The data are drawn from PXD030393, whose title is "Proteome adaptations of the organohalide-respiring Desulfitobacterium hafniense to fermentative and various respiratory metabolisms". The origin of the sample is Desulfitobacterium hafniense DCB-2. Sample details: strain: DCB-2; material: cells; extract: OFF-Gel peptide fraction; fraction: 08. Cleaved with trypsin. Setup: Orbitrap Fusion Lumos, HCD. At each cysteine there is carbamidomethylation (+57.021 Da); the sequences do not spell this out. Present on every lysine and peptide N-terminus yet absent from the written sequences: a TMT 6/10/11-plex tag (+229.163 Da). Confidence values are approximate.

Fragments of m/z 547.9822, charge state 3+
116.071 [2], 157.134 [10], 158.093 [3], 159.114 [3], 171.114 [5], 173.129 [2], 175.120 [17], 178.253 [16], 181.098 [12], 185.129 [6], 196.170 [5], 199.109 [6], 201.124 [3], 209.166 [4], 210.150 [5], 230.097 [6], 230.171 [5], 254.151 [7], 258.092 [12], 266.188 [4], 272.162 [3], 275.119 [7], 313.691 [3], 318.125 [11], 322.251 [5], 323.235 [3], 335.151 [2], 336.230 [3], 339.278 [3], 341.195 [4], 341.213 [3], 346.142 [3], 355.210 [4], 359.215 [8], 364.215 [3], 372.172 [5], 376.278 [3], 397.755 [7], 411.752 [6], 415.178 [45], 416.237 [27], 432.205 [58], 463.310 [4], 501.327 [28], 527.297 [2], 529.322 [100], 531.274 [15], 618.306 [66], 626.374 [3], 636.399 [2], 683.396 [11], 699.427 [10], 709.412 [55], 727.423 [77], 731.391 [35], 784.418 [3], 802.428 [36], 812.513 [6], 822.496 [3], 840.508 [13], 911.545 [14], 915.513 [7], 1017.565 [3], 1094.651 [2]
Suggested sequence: EGIPTIALSVPCR (confidence 0.99)
Mods: only the fixed ones | Molecular formula: C69[13C]4H125N18[15N]O21S | Error: +7.6 ppm | Matched intensity: 85% | Bonds covered: 12 of 12 | Residues whose order the peaks leave open: none
Peak identities: 157.134 is internal-IA-CO; 158.093 is y1-NH3; 171.114 is internal-GI; 173.129 is internal-LS-CO; 175.120 is y1; 181.098 is internal-PT-H2O; 185.129 is internal-IA; 199.109 is internal-PT; 201.124 is internal-LS; 230.097 is internal-PC-CO; 230.171 is tag ion; 254.151 is internal-ALS-H2O; 258.092 is internal-PC; 272.162 is internal-ALS; 318.125 is y2-NH3; 335.151 is y2; 359.215 is b1; 415.178 is y3-NH3; 416.237 is b2; 432.205 is y3; 501.327 is a3; 529.322 is b3; 531.274 is y4; 618.306 is y5; 626.374 is b4; 699.427 is a5; 709.412 is b5-H2O; 727.423 is b5; 731.391 is y6; 784.418 is y7-H2O; 802.428 is y7; 812.513 is a6; 822.496 is b6-H2O; 840.508 is b6; 911.545 is b7; 915.513 is y8